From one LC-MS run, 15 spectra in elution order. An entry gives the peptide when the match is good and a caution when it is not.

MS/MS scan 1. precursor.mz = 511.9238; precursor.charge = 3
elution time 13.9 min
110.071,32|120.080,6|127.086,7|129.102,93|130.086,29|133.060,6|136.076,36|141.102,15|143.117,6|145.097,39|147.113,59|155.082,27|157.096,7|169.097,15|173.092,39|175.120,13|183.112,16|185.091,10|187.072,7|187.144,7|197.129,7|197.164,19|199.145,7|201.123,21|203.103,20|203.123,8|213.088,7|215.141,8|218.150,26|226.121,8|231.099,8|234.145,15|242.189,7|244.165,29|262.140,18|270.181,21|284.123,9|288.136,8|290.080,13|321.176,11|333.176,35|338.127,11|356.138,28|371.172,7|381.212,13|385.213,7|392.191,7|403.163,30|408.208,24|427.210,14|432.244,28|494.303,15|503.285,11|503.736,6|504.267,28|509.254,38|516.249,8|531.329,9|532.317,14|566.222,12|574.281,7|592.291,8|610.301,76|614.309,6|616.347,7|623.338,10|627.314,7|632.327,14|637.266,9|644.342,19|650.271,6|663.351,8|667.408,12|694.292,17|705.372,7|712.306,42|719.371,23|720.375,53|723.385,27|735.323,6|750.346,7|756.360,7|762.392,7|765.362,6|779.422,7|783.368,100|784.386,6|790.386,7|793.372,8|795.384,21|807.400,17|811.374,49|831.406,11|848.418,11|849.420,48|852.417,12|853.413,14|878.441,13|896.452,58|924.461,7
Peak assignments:
y1 +K 147.113
y2 +S 234.145
y3 +S 321.176
y4 +S 408.208
y5 +T 509.254
y6 +T 610.301
y7 +I 723.385
b3 +SMH 356.138
b7 712.306
b8 +V 811.374
b9 +I 924.461
y1-H2O 129.102
y1-NH3 130.086
y6-H2O 592.291
y7-H2O 705.372
b3-H2O 338.127
b7-H2O 694.292
int. GVI 270.181
Imm-H 110.071
Top hit: SMHPTTGVITTSSSK
ID confidence: secure, 99%
From protein: Desmocollin-2 (DSC2, P33545)

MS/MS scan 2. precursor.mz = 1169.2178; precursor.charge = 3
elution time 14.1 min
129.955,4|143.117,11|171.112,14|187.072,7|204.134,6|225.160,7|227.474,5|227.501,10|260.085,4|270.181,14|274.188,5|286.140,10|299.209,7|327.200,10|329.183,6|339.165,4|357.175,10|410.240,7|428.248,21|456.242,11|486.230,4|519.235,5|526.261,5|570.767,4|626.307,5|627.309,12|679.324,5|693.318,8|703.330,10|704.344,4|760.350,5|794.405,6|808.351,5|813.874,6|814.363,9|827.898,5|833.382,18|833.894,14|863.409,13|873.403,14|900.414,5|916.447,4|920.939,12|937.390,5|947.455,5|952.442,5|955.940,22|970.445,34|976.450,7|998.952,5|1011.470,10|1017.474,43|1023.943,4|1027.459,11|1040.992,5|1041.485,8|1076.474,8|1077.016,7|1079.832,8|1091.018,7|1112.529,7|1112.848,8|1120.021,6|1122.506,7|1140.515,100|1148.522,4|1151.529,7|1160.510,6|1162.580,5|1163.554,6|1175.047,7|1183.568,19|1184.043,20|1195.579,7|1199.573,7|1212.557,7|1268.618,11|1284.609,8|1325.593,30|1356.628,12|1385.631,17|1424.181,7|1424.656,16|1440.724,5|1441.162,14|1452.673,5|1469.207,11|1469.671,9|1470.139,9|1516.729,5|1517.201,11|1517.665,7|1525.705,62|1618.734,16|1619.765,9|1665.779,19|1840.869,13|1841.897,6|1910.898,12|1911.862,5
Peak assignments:
y2 +GK 204.134
y5 +GEE 519.235
y7 +PS 703.330
y8 +G 760.350
y9 +P(ox) 873.403
y10 +P 970.445
y11 +G 1027.459
y12 +P(ox) 1140.515
y12++ 570.767
y14 +GQ 1325.593
y15 +V 1424.656
y18 +P(ox)GA 1665.779
y18++ 833.382
y25++ 1184.043
y26++ +G 1212.557
y33++ 1525.705
y35++ +GE 1618.734
b2 +GL 171.112
b3 +V 270.181
b4 +G 327.200
b5 +E 456.242
b7 +P(ox)G 626.307
b14 1268.618
b18++ 827.898
b20 +GE 1840.869
b20++ 920.939
b23++ +P(ox)GA 1041.485
b24++ +V 1091.018
b26++ +GQ 1183.568
y10-H2O 952.442
y12-H2O 1122.506
y33-NH3++ 1517.201
b26-NH3++ 1175.047
a2 143.117
a4 299.209
a5 428.248
p-NH3+++ 1163.554
int. GE 187.072
int. VGE 286.140
int. P(ox)GAVGQ 526.261
Top hit: GLVGEP(ox)GP(ox)AGSKGESGNKGEP(ox)GAVGQP(ox)GPP(ox)GPSGEEGK
ID confidence: uncertain, 45%
Runners-up: other (uncertain, 55%)

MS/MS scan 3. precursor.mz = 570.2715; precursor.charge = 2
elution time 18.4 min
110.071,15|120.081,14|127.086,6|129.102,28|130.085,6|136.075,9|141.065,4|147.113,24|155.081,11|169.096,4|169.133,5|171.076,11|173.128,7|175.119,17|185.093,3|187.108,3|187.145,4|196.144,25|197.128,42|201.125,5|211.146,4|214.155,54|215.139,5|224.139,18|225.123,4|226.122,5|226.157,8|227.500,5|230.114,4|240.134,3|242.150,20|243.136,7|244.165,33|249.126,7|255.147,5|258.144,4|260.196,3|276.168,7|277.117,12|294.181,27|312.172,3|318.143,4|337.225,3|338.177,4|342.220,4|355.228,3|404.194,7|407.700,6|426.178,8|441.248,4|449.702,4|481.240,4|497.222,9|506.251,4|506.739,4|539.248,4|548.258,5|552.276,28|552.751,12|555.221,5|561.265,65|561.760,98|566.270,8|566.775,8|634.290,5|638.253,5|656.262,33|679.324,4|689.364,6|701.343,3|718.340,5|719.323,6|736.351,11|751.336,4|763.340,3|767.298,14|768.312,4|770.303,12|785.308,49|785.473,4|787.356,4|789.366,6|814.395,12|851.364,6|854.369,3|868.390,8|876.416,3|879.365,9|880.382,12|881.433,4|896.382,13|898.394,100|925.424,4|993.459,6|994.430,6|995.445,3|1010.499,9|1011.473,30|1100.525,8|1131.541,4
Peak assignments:
y1 +K 147.113
y2 +P 244.165
y3 +C(cam) 404.194
y5 +TE 634.290
y6 +E(na) 785.308
y7 +L 898.394
y7++ 449.702
y8 +L 1011.473
b2 +QL 242.150
b3 +L 355.228
b4 +E(na) 506.251
b6 +TE 736.351
b7 +C(cam) 896.382
y1-H2O 129.102
y1-NH3 130.085
y2-H2O 226.157
y6-H2O 767.298
y7-H2O 880.382
y8-H2O 993.459
b2-H2O 224.139
b2-NH3 225.123
b3-H2O 337.225
b6-H2O 718.340
b6-NH3 719.323
b7-NH3 879.365
a2 214.155
p-H2O++ 561.265
p-NH3++ 561.760
Top hit: QLLETEC(cam)PK with a sodium ion in place of a proton (+21.982 Da) (unlocalised)
ID confidence: probable, 90%

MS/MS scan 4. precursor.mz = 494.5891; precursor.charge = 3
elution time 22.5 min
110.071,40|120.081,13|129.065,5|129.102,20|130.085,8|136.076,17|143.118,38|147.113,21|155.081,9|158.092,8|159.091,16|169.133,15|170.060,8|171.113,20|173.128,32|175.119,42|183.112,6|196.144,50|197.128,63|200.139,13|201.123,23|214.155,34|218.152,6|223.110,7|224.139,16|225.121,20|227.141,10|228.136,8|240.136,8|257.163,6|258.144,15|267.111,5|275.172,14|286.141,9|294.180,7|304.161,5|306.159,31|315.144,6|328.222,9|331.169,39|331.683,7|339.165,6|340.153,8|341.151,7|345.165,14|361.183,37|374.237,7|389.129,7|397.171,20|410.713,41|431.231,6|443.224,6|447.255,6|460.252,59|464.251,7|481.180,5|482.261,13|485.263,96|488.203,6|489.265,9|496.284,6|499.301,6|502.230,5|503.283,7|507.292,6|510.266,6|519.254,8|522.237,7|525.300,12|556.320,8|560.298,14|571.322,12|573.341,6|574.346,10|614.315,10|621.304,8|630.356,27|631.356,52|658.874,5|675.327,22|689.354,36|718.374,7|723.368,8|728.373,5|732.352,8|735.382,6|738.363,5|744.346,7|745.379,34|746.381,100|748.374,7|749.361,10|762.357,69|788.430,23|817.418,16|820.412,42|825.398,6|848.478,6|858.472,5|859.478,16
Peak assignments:
y1 +R 175.119
y2 +M 306.159
y4 +TD 522.237
y5 +V 621.304
y6 +Q 749.361
y7 +A 820.412
b5 525.300
b6++ +H 331.683
b8++ +AQ 431.231
y1-NH3 158.092
b2-H2O 224.139
b2-NH3 225.121
b5-H2O 507.292
a2 214.155
Imm-H 110.071
Top hit: QIST(-h2o)LHAQVTDMR
ID confidence: uncertain, 55%
Runners-up: QIS(-h2o)TLHAQVTDMR (outside chance, 35%)

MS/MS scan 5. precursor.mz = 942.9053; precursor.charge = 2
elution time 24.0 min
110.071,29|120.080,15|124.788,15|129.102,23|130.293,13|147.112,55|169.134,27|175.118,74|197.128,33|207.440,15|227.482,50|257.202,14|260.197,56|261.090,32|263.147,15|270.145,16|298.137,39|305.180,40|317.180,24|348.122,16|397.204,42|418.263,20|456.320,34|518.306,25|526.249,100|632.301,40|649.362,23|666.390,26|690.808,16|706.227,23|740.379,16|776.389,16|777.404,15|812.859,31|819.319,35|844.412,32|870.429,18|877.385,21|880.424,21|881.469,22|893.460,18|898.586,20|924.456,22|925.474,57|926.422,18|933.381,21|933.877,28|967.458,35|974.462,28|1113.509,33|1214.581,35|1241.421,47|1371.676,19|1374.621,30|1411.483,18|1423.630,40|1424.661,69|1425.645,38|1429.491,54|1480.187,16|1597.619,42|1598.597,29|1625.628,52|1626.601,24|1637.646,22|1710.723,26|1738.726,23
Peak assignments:
y1 +K 147.112
y2 +I 260.197
y4 +PV 456.320
y12 1214.581
y13 +C(cam) 1374.621
y15++ +SY 812.859
y16++ +E 877.385
b2 +ME 261.090
b3 +S 348.122
b11 1241.421
b13 +TS 1429.491
b15 +PV 1625.628
y1-H2O 129.102
b13-H2O 1411.483
a15 1597.619
Top hit: MESYC(cam)TSGSTDTSPVIK with a sodium ion in place of a proton (+21.982 Da); the site is not settled
ID confidence: probable, 90%
From protein: D-beta-hydroxybutyrate dehydrogenase, mitochondrial (BDH1, Q02337)

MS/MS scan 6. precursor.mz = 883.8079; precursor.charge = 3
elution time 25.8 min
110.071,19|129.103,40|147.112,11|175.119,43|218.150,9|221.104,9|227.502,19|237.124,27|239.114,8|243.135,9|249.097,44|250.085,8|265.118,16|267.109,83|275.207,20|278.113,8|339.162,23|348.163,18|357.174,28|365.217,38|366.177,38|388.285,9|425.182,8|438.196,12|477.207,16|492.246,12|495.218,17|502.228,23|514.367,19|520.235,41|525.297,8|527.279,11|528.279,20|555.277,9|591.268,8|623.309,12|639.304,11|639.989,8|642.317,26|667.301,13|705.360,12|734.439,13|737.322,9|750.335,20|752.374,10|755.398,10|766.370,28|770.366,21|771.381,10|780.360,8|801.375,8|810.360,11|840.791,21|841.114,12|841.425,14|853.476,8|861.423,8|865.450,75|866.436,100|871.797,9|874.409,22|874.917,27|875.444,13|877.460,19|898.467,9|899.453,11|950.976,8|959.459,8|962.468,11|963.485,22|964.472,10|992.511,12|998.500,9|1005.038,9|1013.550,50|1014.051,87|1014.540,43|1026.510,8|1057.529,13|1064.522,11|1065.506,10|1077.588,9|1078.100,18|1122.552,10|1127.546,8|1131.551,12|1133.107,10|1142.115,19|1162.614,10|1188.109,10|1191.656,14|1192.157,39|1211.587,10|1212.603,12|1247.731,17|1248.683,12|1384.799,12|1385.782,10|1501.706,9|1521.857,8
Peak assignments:
y1 +K 147.112
y2 +K 275.207
y3 +L 388.285
y10 1247.731
y11 +H 1384.799
y12 +H 1521.857
y17++ 1013.550
y18++ +K 1077.588
y19++ +E 1142.115
y20++ +V 1191.656
b2 +EH 267.109
b3 +V 366.177
b4 +E 495.218
b5 +K 623.309
b10 1127.546
b16++ 959.459
y1-H2O 129.103
y17-NH3++ 1005.038
y19-H2O++ 1133.107
b2-H2O 249.097
b3-H2O 348.163
b4-H2O 477.207
b8-NH3 874.409
b10-H2O++ 555.277
b13-NH3++ 766.370
b16-NH3++ 950.976
b18-H2O++ 1057.529
b19-NH3++ 1122.552
a2 239.114
p-H2O+++ 877.460
Imm-H 110.071
y17++ isotope 1014.051
y20++ isotope 1192.157
Top hit: EHVEKPGNVHHHFQQLLTELKK with an M+1 precursor
ID confidence: secure, 99%

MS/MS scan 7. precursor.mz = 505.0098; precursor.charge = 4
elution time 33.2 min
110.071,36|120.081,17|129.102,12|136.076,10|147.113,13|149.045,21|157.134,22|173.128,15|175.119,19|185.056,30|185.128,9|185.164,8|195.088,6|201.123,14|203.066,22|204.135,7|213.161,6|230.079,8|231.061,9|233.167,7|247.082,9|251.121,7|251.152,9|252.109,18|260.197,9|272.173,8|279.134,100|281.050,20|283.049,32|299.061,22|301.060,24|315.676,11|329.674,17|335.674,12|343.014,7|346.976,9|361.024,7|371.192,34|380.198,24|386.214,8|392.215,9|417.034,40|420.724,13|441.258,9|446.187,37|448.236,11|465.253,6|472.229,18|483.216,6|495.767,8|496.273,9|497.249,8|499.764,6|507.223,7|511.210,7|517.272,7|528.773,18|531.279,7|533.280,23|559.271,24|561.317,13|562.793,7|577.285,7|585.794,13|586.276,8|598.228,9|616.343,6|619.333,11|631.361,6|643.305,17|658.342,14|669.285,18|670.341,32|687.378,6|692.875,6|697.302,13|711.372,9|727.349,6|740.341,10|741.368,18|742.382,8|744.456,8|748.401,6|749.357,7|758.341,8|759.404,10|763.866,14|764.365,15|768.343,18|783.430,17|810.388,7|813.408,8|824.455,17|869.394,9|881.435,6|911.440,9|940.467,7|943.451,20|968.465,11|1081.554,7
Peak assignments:
y2 +PY 279.134
y3 +I 392.215
y7 742.382
b2 +NH 252.109
b4 +GH 446.187
b5 +I 559.271
b6 +V 658.342
b6++ 329.674
b7++ +T 380.198
b9++ +VA 465.253
b15++ 763.866
b16++ +V 813.408
b7-H2O 741.368
b7-H2O++ 371.192
b8-H2O++ 420.724
b10-H2O++ 499.764
a5 531.279
Imm-H 110.071
Imm-Y 136.076
b15++ isotope 764.365
Top hit: NHGHIVTVASVC(cam)GHGVIPY
ID confidence: secure, 99%
From protein: 17beta-estradiol 17-dehydrogenase (HSD17B13, Q29RS1)

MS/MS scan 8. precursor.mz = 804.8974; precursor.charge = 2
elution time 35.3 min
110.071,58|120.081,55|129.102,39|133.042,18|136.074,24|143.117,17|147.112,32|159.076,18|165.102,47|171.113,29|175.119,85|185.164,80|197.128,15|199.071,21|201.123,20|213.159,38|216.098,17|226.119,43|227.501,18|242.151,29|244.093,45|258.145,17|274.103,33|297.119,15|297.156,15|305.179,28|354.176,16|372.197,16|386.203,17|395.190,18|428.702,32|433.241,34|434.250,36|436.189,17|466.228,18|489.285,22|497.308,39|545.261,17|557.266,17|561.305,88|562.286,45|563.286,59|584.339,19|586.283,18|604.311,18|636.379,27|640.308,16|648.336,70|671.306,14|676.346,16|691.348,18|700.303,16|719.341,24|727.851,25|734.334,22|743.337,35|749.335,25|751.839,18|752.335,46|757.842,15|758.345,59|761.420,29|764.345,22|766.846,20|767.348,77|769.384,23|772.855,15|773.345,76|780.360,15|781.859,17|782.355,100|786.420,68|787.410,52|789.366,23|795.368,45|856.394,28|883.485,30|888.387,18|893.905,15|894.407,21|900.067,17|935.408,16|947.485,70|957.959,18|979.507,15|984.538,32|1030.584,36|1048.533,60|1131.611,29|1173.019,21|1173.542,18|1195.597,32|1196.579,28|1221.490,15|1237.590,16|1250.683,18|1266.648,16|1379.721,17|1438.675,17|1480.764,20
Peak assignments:
y1 +K 147.112
y5 561.305
y6 +S 648.336
y7 +I 761.420
y9 +GE 947.485
y10 +T 1048.533
y11 +F 1195.597
y12 +A 1266.648
y14 +N(deam)G 1438.675
b2 +VA 171.113
b8 719.341
y1-H2O 129.102
a2 143.117
a3 258.145
Imm-F 120.081
Top hit: VAN(deam)GAFTGEISP(ox)GMIK
ID confidence: favoured, 80%
Runners-up: VAN(deam)GAFTGEISPGM(ox)IK (outside chance, 20%)
From protein: Triosephosphate isomerase (TPI1, Q5E956)

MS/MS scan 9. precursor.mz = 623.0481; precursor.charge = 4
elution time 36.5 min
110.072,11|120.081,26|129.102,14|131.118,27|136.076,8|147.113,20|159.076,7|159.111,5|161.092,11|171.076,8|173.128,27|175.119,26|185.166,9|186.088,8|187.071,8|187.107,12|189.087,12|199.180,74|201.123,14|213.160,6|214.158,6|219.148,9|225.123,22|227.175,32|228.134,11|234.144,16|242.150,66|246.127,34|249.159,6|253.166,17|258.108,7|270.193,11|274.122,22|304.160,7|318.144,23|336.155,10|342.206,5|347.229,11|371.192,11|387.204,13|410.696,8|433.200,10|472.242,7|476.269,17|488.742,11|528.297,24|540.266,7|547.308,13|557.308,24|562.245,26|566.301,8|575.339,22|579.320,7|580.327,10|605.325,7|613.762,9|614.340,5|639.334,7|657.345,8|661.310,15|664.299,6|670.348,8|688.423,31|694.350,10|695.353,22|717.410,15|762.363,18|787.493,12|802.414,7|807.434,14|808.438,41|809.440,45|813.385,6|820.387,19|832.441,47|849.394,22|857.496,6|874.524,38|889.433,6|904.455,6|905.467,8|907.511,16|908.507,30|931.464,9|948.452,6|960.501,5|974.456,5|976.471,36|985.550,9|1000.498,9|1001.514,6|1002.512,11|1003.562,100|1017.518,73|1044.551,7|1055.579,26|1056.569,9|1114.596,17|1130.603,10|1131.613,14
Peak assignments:
y1 +R 175.119
y2 +E 304.160
y3 +E 433.200
y4 +E 562.245
y5 +V 661.310
y6 +T 762.363
y7 +S 849.394
y8 +V 948.452
b2 +C(cam)L 274.122
b3 +I 387.204
b11++ 664.299
a2 246.127
Imm-H 110.072
Imm-Y 136.076
Top hit: C(cam)LIYPAHDYHGLTVSTVEEER
ID confidence: probable, 90%
From protein: Persulfide dioxygenase ETHE1, mitochondrial (ETHE1, Q3T094)

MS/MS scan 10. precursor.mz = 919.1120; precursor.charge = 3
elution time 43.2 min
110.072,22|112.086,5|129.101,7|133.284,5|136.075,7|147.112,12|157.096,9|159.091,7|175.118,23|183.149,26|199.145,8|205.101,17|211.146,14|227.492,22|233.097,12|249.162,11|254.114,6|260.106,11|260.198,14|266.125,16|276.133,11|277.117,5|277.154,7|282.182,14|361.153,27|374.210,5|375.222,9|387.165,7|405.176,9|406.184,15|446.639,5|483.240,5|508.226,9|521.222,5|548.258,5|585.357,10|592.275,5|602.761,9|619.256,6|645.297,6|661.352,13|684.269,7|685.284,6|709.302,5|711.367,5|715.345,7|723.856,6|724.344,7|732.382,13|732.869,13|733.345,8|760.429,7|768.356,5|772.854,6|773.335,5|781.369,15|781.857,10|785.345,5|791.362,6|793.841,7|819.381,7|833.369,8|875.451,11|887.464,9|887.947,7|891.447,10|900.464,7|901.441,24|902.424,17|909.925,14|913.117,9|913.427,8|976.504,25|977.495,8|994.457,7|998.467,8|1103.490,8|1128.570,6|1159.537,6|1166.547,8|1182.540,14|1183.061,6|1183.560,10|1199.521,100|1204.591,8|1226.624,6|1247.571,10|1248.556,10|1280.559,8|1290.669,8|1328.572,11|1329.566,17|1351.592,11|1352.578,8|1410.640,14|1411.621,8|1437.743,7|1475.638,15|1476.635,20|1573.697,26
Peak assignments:
y1 +R 175.118
y6 661.352
y7 +V 760.429
y8 +D 875.451
y9 +T 976.504
y12 +SNI 1290.669
y13 +F 1437.743
b4 405.176
b10++ 602.761
b14++ 833.369
b21++ 1183.061
y5-NH3++ 266.125
y20-H2O++ 1166.547
b4-H2O 387.165
a3 276.133
Imm-H 110.072
Imm-R-NH3 112.086
b21++ isotope 1183.560
Top hit: ATMTQMEHHHLFSNITDVLSASQR with an M+1 precursor
ID confidence: probable, 90%
From protein: Rho guanine nucleotide exchange factor 16 (ARHGEF16, A0AAF6DLE6)

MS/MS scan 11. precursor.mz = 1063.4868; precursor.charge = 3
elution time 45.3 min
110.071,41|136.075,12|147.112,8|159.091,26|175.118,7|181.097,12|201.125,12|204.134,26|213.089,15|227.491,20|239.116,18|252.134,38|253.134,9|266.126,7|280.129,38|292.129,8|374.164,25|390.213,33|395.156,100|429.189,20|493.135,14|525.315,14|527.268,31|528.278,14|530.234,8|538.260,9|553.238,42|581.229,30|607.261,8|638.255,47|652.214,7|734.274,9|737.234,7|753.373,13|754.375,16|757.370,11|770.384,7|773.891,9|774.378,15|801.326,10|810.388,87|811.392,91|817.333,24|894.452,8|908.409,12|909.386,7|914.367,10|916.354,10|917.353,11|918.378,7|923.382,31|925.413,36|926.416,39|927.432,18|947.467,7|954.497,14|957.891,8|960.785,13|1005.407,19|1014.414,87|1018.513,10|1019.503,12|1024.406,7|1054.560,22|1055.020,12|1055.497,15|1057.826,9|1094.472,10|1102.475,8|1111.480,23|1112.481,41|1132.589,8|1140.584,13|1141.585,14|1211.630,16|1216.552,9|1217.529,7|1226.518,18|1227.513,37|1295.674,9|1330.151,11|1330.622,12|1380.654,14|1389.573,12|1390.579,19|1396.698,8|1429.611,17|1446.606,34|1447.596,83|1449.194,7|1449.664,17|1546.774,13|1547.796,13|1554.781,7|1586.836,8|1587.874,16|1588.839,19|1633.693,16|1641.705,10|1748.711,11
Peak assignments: nothing assigned
Top hit: no peptide assigned

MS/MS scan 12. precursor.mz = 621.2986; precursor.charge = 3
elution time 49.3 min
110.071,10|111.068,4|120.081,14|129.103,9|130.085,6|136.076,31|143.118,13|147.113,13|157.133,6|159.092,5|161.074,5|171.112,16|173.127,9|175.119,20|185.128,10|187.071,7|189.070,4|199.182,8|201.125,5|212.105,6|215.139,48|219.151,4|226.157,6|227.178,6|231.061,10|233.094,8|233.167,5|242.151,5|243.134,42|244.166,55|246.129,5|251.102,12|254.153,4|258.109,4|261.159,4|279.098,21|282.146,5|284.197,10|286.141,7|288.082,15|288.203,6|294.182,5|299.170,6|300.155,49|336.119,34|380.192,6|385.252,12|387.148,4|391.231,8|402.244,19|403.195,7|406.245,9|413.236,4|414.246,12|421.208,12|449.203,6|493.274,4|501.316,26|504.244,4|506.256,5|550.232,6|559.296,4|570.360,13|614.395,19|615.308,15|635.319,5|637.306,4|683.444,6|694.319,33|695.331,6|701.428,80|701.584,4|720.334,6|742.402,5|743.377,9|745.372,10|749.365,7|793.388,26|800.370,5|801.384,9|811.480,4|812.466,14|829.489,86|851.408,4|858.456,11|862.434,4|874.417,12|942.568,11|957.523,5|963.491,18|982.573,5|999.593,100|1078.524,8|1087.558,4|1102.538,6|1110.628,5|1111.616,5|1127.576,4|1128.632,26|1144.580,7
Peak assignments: nothing assigned
Top hit: not identified

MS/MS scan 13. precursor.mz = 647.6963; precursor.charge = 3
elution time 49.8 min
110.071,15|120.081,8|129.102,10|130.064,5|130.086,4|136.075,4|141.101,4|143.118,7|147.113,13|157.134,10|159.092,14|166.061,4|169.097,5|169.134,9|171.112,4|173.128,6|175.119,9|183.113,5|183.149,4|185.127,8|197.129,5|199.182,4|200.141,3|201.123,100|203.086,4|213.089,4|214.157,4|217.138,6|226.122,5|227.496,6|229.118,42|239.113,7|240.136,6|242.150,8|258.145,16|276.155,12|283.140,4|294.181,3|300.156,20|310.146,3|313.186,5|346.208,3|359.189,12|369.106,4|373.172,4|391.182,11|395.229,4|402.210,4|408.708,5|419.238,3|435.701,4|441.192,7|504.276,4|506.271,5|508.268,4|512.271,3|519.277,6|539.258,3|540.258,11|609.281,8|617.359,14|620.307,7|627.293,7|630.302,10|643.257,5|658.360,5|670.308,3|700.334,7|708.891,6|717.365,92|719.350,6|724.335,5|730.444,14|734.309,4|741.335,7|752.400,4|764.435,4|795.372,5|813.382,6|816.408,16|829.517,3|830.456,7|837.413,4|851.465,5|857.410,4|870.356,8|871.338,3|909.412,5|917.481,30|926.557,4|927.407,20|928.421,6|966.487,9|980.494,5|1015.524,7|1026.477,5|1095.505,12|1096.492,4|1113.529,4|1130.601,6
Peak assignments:
y1 +K 147.113
y3 +AQ 346.208
y6 +SAI 617.359
y7 +L 730.444
y8 +V 829.517
y9 +P 926.557
b6 658.360
b9 +LED 1015.524
b9++ 508.268
y1-H2O 129.102
y1-NH3 130.086
y2-NH3 258.145
Imm-H 110.071
Top hit: PNHPVLLEDPVLSAIAQK
ID confidence: probable, 85%
Runners-up: other (outside chance, 15%)

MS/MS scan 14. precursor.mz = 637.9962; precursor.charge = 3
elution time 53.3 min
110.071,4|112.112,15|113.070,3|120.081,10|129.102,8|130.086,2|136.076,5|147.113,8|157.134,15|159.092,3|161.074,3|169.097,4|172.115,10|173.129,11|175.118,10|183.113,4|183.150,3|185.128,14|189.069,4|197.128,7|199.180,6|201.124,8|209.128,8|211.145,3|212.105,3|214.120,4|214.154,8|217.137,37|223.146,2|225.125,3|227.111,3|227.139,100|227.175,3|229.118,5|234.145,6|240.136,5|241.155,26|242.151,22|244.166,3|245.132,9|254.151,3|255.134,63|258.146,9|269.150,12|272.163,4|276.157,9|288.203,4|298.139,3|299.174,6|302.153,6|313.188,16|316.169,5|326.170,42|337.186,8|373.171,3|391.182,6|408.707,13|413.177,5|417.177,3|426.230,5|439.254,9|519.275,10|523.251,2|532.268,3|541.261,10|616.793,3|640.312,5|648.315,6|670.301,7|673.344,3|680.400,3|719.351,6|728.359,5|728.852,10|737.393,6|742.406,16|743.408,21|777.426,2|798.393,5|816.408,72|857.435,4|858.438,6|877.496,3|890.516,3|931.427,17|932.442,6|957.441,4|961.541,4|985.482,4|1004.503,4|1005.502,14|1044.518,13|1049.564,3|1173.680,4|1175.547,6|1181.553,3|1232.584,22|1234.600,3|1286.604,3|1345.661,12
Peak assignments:
y1 +K 147.113
y2 +E 276.157
y3 +D 391.182
y4 +K 519.275
y5 +E 648.315
y6 +A 719.351
y7 +P 816.408
y7++ 408.707
y8 +D 931.427
y9 +L 1044.518
y10 +M 1175.547
y11 +G 1232.584
y11++ 616.793
y12 +L 1345.661
y12++ 673.344
b2 +(+26)-DL 255.134
b3 +A 326.170
b4 +I 439.254
b6 +QL 680.400
y1-H2O 129.102
y1-NH3 130.086
y2-H2O 258.146
y3-H2O 373.171
y7-H2O 798.393
y13-H2O++ 728.359
y13-NH3++ 728.852
a2 227.139
int. LA-CO 157.134
int. GM-CO 161.074
int. PA 169.097
int. LA 185.128
int. GM 189.069
int. LD-CO 201.124
int. IQ-CO 214.154
int. ML-CO 217.137
int. LD 229.118
int. IQ 242.151
int. ML 245.132
int. PAE 298.139
int. LGM 302.153
int. AIQ 313.188
int. GMLD 417.177
int. PAEKD 541.261
int. PAEKDE 670.301
Top hit: (+26)-DLAIQLGMLDPAEKDEK
ID confidence: probable, 85%
Runners-up: other (outside chance, 15%)

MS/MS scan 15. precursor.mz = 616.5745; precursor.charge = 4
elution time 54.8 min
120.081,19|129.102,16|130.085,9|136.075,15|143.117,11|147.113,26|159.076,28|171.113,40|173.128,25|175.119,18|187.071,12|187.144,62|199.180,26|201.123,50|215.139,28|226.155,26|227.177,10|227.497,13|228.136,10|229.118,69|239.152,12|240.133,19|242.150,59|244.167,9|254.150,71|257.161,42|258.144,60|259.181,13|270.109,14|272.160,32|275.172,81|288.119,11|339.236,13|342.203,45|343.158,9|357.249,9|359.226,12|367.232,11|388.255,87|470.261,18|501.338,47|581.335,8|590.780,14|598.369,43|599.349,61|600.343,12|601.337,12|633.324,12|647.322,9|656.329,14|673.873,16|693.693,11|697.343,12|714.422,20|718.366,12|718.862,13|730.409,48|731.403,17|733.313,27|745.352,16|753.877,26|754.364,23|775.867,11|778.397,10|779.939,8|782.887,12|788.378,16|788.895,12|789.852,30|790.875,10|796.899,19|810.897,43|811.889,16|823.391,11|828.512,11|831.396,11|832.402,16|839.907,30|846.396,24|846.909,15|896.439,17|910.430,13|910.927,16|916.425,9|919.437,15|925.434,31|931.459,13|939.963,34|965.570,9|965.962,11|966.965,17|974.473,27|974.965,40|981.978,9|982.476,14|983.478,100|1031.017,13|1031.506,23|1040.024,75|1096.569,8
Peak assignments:
y1 +K 147.113
y2 +Q 275.172
y3 +L 388.255
y4 +I 501.338
y6 +ND 730.409
y13++ 782.887
y14++ +N 839.907
y16++ +SL 939.963
y17++ +S 983.478
y18++ +I 1040.024
y19++ +I 1096.569
b2 +IG 171.113
b3 +T 272.160
y1-H2O 129.102
y1-NH3 130.085
y2-H2O 257.161
y2-NH3 258.144
y8-H2O++ 470.261
y14-NH3++ 831.396
y16-NH3++ 931.459
y17-H2O++ 974.473
y17-NH3++ 974.965
y18-H2O++ 1031.017
y18-NH3++ 1031.506
b3-H2O 254.150
b4-H2O 367.232
a2 143.117
a3 244.167
int. GT 159.076
int. IS-CO 173.128
int. TI-CO 187.144
int. II-CO 199.180
int. IS 201.123
int. TI 215.139
int. II 227.177
int. LN 228.136
int. DI 229.118
int. LQ 242.150
int. DIL 342.203
int. LND 343.158
Top hit: IGTIISSLNENLVNNLNDILQK with a calcium ion in place of two protons (+37.947 Da) (unlocalised)
ID confidence: probable, 90%
From protein: BPI fold containing family A, member 2C (BSP30C, Q0PH99)

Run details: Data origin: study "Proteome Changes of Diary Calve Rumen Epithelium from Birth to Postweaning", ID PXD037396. Sampled organism(s): Bos taurus. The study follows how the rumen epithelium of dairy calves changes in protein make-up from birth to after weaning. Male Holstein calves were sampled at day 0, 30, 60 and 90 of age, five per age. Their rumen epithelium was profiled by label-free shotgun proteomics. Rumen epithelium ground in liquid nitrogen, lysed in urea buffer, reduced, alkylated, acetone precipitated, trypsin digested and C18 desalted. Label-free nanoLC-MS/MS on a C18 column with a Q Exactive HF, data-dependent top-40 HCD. Sample details: strain: Holstein; material: rumen epithelium. Digestion enzyme: trypsin. The spectra come from Q Exactive HF, and fragmentation was by HCD.